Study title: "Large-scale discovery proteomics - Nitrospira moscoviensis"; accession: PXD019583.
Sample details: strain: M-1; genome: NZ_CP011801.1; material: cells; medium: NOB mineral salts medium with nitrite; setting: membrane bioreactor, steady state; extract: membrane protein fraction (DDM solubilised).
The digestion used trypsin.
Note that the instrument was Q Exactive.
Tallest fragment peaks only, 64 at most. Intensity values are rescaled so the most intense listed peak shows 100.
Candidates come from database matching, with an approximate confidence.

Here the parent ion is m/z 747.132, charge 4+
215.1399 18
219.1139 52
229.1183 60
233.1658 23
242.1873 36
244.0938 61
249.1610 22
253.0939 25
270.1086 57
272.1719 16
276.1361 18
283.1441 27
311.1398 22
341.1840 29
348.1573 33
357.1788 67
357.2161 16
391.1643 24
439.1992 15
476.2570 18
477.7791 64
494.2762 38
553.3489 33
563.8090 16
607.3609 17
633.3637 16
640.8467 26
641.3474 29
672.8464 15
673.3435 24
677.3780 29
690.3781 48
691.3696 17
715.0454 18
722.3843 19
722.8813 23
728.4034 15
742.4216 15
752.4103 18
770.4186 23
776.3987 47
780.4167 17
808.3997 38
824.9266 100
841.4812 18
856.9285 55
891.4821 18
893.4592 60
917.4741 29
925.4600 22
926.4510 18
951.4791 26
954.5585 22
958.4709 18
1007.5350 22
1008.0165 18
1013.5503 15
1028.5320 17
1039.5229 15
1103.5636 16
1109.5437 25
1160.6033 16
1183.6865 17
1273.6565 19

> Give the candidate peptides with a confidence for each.
LDQFYLKLDHPGDVAM[Oxidation]GDLFTVYRR
Reliability: near certain

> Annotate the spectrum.
b3 (357.1788); y7++ (477.7791); b2 (229.1183); y16-CH4SO++ (893.4592); int PGD (270.1086); b15++ (856.9285); y12-CH4SO++ (690.3781); y14-CH4SO++ (776.3987); y14++ (808.3997); y3 (494.2762); y5-NH3 (677.3780); y11-CH4SO++ iso1 (641.3474); y11-CH4SO++ (640.8467); y11++ iso1 (673.3435); int DQF (391.1643); y12++ iso1 (722.8813); y7 (954.5585); y16++ (925.4600); y12++ (722.3843); b10 (1273.6565); y6 (841.4812); b7-NH3 (891.4821); y19++ (1103.5636); int KLD (357.2161); y9++ (563.8090); y18++ (1039.5229); y11++ (672.8464); int QFY (439.1992)

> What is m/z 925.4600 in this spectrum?
What appears at m/z 925.4600 is y16++, namely the last 16 residues (HPGDVAMGDLFTVYRR), charge 2+.